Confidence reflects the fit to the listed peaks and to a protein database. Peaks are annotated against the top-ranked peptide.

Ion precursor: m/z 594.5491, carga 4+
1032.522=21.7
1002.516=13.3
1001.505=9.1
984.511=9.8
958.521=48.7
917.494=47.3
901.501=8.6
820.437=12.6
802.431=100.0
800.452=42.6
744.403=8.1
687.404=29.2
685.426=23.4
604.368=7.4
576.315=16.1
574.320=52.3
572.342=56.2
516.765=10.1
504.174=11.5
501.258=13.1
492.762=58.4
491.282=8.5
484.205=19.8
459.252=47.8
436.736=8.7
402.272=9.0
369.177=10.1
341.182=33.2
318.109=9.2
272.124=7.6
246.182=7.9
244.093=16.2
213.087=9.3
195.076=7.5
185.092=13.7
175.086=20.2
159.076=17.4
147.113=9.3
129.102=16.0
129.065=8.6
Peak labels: {"y(7)-H2O": 802.431, "y(8)(2+)": 459.252, "y(8)": 917.494, "y(9)": 1032.522, "b(3)": 244.093, "PVLHE internal": 576.315, "y(1)-H2O": 129.102, "y(7)": 820.437, "GDPV internal": 369.177, "y(9)(2+)": 516.765, "y(1)": 147.113, "b(2)": 129.065, "y(4)": 491.282, "y(5)": 604.368}
Proposed sequence: AGDPVLHEPAQEVDPSEIKSEK (0.90)
Modifications: none
Calculated monoisotopic mass: 2374.1652 Da
Intensity explained: 38%
Bond coverage: 8 of 21
Organism: Pisum sativum
Measured neutral mass: 2374.167 Da
Probably mixed in: ETGVDLGDGVVK/2 at m/z 594.81, with y(2) 246.182, y(4) 402.272, y(6) 574.320, y(7) 687.404, y(9) 901.501, y(10) 958.521

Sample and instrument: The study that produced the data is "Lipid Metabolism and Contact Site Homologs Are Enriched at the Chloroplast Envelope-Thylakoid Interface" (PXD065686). Taxonomy: Lathyrus oleraceus. Experimental condition: material: chloroplast membrane fraction; extract: sucrose gradient membrane fraction, in-gel tryptic digest. The peptides result from digestion with trypsin. The measurements were made on Orbitrap Eclipse.